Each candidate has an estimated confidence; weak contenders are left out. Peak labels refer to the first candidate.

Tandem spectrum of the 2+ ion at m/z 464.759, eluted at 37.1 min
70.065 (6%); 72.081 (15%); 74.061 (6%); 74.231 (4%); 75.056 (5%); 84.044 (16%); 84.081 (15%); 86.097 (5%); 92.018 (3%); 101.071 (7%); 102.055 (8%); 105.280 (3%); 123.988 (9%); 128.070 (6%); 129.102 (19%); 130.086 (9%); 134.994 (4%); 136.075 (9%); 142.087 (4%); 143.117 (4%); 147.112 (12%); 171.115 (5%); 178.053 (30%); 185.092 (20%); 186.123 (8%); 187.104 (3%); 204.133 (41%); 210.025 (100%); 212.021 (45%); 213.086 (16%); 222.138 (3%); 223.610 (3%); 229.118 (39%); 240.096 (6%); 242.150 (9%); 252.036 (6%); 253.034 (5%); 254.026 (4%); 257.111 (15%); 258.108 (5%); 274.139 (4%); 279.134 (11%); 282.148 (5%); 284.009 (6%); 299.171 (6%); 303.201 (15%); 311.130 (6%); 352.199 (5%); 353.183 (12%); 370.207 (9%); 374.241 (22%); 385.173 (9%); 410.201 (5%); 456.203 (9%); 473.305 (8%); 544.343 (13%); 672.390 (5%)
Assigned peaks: {"y2": 204.133, "a2": 229.118, "y4": 374.241, "y1-18": 129.102, "E-18 immonium": 84.044, "K-17 immonium": 84.081, "y3": 303.201, "V immonium": 72.081, "b2": 257.111, "y6": 544.343, "y1": 147.112, "int QAVA": 370.207, "b4": 456.203, "b3": 385.173, "y1-17": 130.086, "int AVA": 242.150, "y2-18": 186.123, "y5": 473.305, "E immonium": 102.055, "Q immonium": 101.071, "int QAV": 299.171, "b1": 128.070, "T immonium": 74.061, "y2-17": 187.104}
Candidate peptides:
1) (+26)-TEQAVAVGK (prob. 85%)
2) anything else (prob. 15%)
Calculated mass: 927.5025 Da; Intensity explained: 47%; Backbone bonds with an ion: 8 of 8; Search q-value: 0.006; Protein match: Large ribosomal subunit protein uL18 (rplR, Q04MM0); Species: Streptococcus pneumoniae; Observed mass: 927.503 Da; Order not fixed by the main ion series: none

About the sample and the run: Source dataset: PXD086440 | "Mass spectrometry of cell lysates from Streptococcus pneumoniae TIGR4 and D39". The study's record names Streptococcus pneumoniae TIGR4 and Streptococcus pneumoniae D39. Sample details: strain: D39; genotype: wild type; material: cell lysate; extract: size-exclusion fractions 4-5, >10 kDa, SDS-PAGE band. Digestion was done with trypsin. These are HCD spectra acquired on Q Exactive HF.